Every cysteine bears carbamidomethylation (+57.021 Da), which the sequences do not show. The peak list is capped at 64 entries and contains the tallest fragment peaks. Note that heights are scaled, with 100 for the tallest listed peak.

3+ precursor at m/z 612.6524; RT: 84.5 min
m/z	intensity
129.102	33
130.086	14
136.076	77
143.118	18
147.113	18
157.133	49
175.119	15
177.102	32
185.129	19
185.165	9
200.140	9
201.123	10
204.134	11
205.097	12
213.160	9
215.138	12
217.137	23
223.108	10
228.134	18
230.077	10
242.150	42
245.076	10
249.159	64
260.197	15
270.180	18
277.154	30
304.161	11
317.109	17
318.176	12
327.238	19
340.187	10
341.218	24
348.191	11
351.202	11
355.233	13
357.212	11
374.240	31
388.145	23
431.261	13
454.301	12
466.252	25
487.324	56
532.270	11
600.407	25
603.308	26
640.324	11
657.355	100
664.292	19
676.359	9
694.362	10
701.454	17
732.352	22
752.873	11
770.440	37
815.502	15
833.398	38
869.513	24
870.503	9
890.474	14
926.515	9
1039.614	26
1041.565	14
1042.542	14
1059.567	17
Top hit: IYASNDLDENTILNLK 99%
Modified residues: none
Molecular formula: C80H130N20O29
Monoisotopic mass: 1834.9313 Da
Share of listed intensity explained: 41%
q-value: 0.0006
Neutral mass: 1834.935 Da
Order not fixed by the main ion series: I1-Y2, S4-D6, D8-E9
Marked peaks:
129.102	33	y1-H2O+
130.086	14	y1-NH3+
136.076	77	imm(Y)
143.118	18	?
147.113	18	y1+
157.133	49	?
175.119	15	?
177.102	32	?
185.129	19	?
185.165	9	?
200.140	9	?
201.123	10	?
204.134	11	?
205.097	12	?
213.160	9	?
215.138	12	?
217.137	23	?
223.108	10	?
228.134	18	?
230.077	10	?
242.150	42	?
245.076	10	?
249.159	64	a2+
260.197	15	y2+
270.180	18	?
277.154	30	b2+
304.161	11	?
317.109	17	int SND
318.176	12	?
327.238	19	?
340.187	10	?
341.218	24	int ILN
348.191	11	b3+
351.202	11	?
355.233	13	?
357.212	11	y3-NH3+
374.240	31	y3+
388.145	23	int ASND
431.261	13	?
454.301	12	int ILNL
466.252	25	?
487.324	56	y4+
532.270	11	?
600.407	25	y5+
603.308	26	?
640.324	11	?
657.355	100	?
664.292	19	b6+
676.359	9	?
694.362	10	?
701.454	17	y6+
732.352	22	?
752.873	11	?
770.440	37	?
815.502	15	y7+
833.398	38	?
869.513	24	?
870.503	9	?
890.474	14	?
926.515	9	?
1039.614	26	?
1041.565	14	y9-H2O+
1042.542	14	y9-NH3+
1059.567	17	y9+

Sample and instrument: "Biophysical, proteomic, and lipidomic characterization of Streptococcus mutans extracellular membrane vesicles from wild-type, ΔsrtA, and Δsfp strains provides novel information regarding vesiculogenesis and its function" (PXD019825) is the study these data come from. Taxonomy: Streptococcus mutans serotype C. Sample details: material: cytoplasmic membrane; medium: Terleckyj defined medium; genotype: sfp deletion. Digested with trypsin. Spectrometer: Q Exactive HF.